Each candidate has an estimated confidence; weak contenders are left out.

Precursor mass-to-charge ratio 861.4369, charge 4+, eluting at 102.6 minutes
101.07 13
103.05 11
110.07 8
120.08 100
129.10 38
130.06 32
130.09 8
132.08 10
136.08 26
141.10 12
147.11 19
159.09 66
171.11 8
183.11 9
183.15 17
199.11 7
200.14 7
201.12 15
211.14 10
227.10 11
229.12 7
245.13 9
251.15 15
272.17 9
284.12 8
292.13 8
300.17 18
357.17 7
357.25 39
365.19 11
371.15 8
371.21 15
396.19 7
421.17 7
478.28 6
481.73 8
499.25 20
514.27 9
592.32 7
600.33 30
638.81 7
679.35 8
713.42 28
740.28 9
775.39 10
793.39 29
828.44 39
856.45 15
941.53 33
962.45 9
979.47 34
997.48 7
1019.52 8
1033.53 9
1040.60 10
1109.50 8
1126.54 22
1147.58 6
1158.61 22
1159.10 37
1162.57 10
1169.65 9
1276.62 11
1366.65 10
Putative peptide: LHNLNSNWFPEGSKPFIYQEVIDLGGEPIK with an M+1 precursor [leaning, 65%]; LHNLNSNWFPEGSKPFIYQ(+0.98)EVIDLGGEPIK [doubtful, 20%]
Protein: Alpha-amylase 1A (AMY1A, P0DUB6); Protein positions: 229-258; Organism: Homo sapiens; Observed mass: 3441.718 Da (M+1 peak)
Peak labels for the leading candidate:
m/z 101.07: imm Q
m/z 110.07: imm H
m/z 120.08: imm F
m/z 129.10: y1-H2O
m/z 130.09: y1-NH3
m/z 136.08: imm Y
m/z 147.11: y1
m/z 159.09: imm W
m/z 171.11: int LG
m/z 183.15: int PI-CO
m/z 199.11: int PE-CO
m/z 201.12: int EV-CO
m/z 211.14: int PI
m/z 227.10: int PE
m/z 229.12: int EV
m/z 245.13: int FP
m/z 251.15: b2
m/z 284.12: int PEG
m/z 292.13: int YQ
m/z 357.17: int QEV
m/z 357.25: y3
m/z 365.19: b3
m/z 371.15: int PEGS
m/z 421.17: int YQE
m/z 478.28: b4
m/z 481.73: b8-NH3²⁺
m/z 499.25: int PEGSK
m/z 592.32: b5
m/z 600.33: y6
m/z 679.35: b6
m/z 713.42: y7
m/z 775.39: b7-H2O
m/z 793.39: b7
m/z 828.44: y8
m/z 941.53: y9
m/z 962.45: b8-NH3
m/z 979.47: b8
m/z 1040.60: y10
m/z 1126.54: b9
m/z 1158.61: y21²⁺
m/z 1159.10: y21²⁺ isotope
m/z 1169.65: y11

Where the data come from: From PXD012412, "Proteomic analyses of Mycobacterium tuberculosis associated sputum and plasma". The study's record names Mycobacterium tuberculosis and Homo sapiens. Proteins digested by filter-aided sample preparation (FASP) with trypsin; shotgun LC-MS/MS on an Ultimate 3000 nano-LC coupled to a Q Exactive mass spectrometer, data-dependent acquisition. The sample: extract: FASP tryptic digest. Proteins were cut into peptides with trypsin. The spectra come from Q Exactive, and fragmentation was by HCD.